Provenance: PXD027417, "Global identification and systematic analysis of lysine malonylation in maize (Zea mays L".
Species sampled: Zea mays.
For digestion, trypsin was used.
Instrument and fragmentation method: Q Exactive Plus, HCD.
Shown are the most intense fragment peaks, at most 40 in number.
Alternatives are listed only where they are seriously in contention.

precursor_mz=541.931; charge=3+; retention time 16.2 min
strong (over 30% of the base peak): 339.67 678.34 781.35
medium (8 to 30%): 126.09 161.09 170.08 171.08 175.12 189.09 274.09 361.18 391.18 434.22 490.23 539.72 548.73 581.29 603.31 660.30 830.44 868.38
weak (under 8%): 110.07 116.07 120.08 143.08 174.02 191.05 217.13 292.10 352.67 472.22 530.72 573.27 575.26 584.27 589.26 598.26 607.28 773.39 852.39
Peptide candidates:
1. AHHFNPFISPDGER 90%
Mods: none
Calculated monoisotopic mass: 1622.7590 Da
Measured neutral mass: 1622.771 Da
Peak assignments: 361.18: y3, 175.12: y1, 660.30: y6, 607.28: b5, 573.27: y5, 352.67: b6++, 110.07: H immonium, 120.08: F immonium